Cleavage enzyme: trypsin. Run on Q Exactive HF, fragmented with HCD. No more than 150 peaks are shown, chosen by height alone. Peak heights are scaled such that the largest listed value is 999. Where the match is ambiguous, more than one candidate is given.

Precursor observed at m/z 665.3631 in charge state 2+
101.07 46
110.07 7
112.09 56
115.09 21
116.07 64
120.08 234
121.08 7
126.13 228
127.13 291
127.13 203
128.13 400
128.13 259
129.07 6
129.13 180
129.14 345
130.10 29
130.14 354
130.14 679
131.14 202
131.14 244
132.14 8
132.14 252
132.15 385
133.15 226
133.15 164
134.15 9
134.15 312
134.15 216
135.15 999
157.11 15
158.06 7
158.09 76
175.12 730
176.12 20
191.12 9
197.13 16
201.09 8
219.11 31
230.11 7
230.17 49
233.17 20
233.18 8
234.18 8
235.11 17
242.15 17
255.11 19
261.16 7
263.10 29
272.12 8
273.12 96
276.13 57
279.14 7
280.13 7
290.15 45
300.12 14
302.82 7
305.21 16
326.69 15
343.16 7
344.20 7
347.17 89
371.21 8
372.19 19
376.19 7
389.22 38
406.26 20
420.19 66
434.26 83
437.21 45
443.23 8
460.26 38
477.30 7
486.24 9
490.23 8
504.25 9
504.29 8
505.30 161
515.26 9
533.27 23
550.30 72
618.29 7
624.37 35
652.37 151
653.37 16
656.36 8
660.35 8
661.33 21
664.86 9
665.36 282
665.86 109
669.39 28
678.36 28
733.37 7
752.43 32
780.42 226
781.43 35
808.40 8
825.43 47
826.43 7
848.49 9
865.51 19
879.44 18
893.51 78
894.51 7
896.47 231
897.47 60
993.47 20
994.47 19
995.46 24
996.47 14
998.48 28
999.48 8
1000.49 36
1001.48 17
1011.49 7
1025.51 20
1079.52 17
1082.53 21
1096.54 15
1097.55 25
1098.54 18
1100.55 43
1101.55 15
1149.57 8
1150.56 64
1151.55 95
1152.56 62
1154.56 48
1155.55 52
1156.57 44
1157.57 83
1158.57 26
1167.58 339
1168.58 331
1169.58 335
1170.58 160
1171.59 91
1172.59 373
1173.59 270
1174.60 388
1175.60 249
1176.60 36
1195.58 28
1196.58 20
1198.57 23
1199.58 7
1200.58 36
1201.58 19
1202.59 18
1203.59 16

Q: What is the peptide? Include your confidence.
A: [TMTpro]-EAFQLFDR
How sure: firm

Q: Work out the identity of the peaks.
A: 101.07 -> imm. Q | 112.09 -> imm. R-NH3 | 120.08 -> imm. F | 121.08 -> imm. F iso1 | 126.13 -> reporter ion | 127.13 -> reporter ion | 127.13 -> reporter ion | 128.13 -> reporter ion | 128.13 -> reporter ion | 129.13 -> reporter ion | 129.14 -> reporter ion | 130.14 -> reporter ion | 130.14 -> reporter ion | 131.14 -> reporter ion | 131.14 -> reporter ion | 132.14 -> reporter ion | 132.14 -> reporter ion | 132.15 -> reporter ion | 133.15 -> reporter ion | 133.15 -> reporter ion | 134.15 -> reporter ion | 134.15 -> reporter ion | 134.15 -> reporter ion | 135.15 -> reporter ion | 157.11 -> y1-H2O | 158.09 -> y1-NH3 | 175.12 -> y1 | 176.12 -> y1 iso1 | 191.12 -> AF-CO internal | 219.11 -> AF internal | 233.17 -> LF-CO internal | 235.11 -> FD-CO internal | 242.15 -> QL internal | 261.16 -> LF internal | 263.10 -> FD internal | 273.12 -> y2-NH3 | 276.13 -> FQ internal | 290.15 -> y2 | 305.21 -> intact tag | 347.17 -> AFQ internal | 376.19 -> LFD internal | 389.22 -> FQL internal | 406.26 -> a1 | 420.19 -> y3-NH3 | 434.26 -> b1 | 437.21 -> y3 | 460.26 -> AFQL internal | 477.30 -> a2 | 504.25 -> QLFD internal | 505.30 -> b2 | 533.27 -> y4-NH3 | 550.30 -> y4 | 624.37 -> a3 | 652.37 -> b3 | 653.37 -> b3 iso1 | 656.36 -> prec-H2O(2+) | 660.35 -> y5-H2O | 661.33 -> y5-NH3 | 665.36 -> prec(2+) | 665.86 -> prec(2+) iso1 | 678.36 -> y5 | 752.43 -> a4 | 780.42 -> b4 | 781.43 -> b4 iso1 | 808.40 -> y6-NH3 | 825.43 -> y6 | 826.43 -> y6 iso1 | 865.51 -> a5 | 879.44 -> y7-NH3 | 893.51 -> b5 | 894.51 -> b5 iso1 | 896.47 -> y7 | 897.47 -> y7 iso1

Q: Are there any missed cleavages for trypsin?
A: No, none.